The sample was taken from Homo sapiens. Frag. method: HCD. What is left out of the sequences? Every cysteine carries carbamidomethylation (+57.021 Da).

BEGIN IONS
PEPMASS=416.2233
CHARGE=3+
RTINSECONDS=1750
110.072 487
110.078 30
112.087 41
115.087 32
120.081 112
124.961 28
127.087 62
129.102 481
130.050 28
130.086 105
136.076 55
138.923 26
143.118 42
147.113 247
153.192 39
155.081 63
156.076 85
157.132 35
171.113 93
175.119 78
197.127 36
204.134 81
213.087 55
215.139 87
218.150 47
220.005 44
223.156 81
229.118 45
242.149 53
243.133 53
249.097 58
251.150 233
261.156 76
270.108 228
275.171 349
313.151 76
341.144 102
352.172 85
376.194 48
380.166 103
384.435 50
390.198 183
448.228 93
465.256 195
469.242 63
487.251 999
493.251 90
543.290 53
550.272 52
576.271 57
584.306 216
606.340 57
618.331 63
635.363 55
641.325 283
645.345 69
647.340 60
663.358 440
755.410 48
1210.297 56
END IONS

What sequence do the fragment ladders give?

The 3+ precursor at m/z 416.2233 corresponds to a neutral mass of 1245.648 Da.

y ladder from the C-terminus, baseline water + proton = 19.018:
y1 147.113: +128.095 = K
y2 218.150: +71.037 = A
y3 275.171: +57.021 = G
y4 390.198: +115.027 = D
y5 487.251: +97.053 = P
y6 584.306: +97.055 = P
y7 641.325: +57.019 = G
The gap from the last y ion to the whole peptide (MH+) is 605.33, which corresponds to a gap (residues unknown)

b-ion ladder, read starting at the N-terminus, from a single proton (1.007):
b(n) 380.166: +379.159 = a gap (residues unknown)
b(n) 493.251: +113.085 = L/I
b(n) 606.340: +113.089 = L/I
b(n) 663.358: +57.018 = G

From these steps alone: {379.159}LLGPPDGAK. Leu and Ile weigh the same, so both are written L.

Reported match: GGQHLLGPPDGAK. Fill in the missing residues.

GGQH weighs 379.160, for the gap of 379.159.
Peptide mass: 1245.647 Da (calculated).

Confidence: 0.99
Peak assignments:
Imm-H: 110.072
GP-CO internal: 127.087
y1-H2O: 129.102
y1-NH3: 130.086
LG-CO internal: 143.118
y1: 147.113
GP internal: 155.081
LG internal: 171.113
PD internal: 213.087
y2: 218.150
HL-CO internal: 223.156
HL internal: 251.150
PDG internal: 270.108
y3: 275.171
PDGA internal: 341.144
a4: 352.172
b4: 380.166
y4: 390.198
a5: 465.256
y5-H2O: 469.242
y5: 487.251
b5: 493.251
y6: 584.306
b6: 606.340
a7: 635.363
y7: 641.325
b7-H2O: 645.345
b7: 663.358